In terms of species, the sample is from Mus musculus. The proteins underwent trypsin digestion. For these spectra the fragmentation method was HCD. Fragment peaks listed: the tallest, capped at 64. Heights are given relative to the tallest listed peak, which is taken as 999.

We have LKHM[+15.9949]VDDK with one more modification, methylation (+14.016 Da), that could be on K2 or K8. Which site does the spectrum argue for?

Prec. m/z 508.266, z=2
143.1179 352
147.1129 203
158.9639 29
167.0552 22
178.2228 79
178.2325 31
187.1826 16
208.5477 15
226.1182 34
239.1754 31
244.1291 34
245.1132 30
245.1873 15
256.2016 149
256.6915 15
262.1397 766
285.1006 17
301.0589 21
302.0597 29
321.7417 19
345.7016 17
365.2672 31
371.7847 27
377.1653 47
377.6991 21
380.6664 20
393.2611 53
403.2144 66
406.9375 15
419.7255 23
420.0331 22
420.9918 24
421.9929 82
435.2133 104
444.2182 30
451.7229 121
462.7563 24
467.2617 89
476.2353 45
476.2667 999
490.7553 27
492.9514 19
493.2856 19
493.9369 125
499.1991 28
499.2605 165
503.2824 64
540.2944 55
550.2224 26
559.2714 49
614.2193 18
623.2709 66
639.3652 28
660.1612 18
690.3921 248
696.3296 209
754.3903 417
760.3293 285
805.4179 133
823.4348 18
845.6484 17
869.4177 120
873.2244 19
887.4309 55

Modification at K2 explains y2 at 262.1397, b6 at 754.3903 and y6 at 760.3293; modification at K8 does not. site: K2 | peptide: LK[+14.0157]HM[+15.9949]VDDK.

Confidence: fairly confident, 90%
What each peak is: 147.1129 -> y1 | 262.1397 -> y2 | 377.1653 -> y3 | 476.2353 -> y4 | 623.2709 -> y5 | 760.3293 -> y6 | 380.6664 -> y6 2+ | 451.7229 -> y7 2+ | 256.2016 -> b2 | 393.2611 -> b3 | 540.2944 -> b4 | 639.3652 -> b5 | 754.3903 -> b6 | 377.6991 -> b6 2+ | 869.4177 -> b7 | 435.2133 -> b7 2+ | 244.1291 -> y2-H2O | 245.1132 -> y2-NH3 | 559.2714 -> y5-CH4SO | 696.3296 -> y6-CH4SO | 419.7255 -> y7-CH4SO 2+ | 239.1754 -> b2-NH3 | 690.3921 -> b6-CH4SO | 805.4179 -> b7-CH4SO | 365.2672 -> a3 | 476.2667 -> parent-CH4SO 2+ | 499.2605 -> parent-H2O 2+ | 285.1006 -> internal HM[+15.9949] | 499.1991 -> internal HM[+15.9949]VD